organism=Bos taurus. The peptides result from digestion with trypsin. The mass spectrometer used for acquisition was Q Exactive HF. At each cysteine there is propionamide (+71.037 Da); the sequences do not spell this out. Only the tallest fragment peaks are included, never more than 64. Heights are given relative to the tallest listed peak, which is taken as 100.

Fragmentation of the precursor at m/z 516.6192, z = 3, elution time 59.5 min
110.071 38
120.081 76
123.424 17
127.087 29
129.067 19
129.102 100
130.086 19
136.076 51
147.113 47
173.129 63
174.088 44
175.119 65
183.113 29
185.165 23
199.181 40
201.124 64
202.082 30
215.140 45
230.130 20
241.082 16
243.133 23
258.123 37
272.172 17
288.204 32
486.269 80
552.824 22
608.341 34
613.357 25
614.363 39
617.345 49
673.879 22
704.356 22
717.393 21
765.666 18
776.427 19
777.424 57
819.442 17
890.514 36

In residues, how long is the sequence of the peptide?
13 residues in total.

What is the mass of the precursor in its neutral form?
1546.836 Da = 3 × (m/z − 1.00728).

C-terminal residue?
Arginine, written R.

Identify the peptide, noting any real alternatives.
1. NSLETLLYKPVDR - 99%

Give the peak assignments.
486.27: y4 | 175.12: y1 | 777.42: y6 | 136.08: imm. Y | 617.35: y10 2+ | 174.09: a2 | 614.36: y5 | 890.51: y7 | 608.34: y10-H2O 2+ | 202.08: b2 | 552.82: y9 2+

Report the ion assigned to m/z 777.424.
At m/z 777.424 the ion is y6, which denotes the last 6 residues (YKPVDR), charge 1+.

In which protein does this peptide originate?
BCR activator of RhoGEF and GTPase (BCR, A0A3Q1M4M7), residues 648 to 660.

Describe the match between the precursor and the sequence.
Compared with the calculated m/z (516.6191), the error amounts to +0.2 ppm.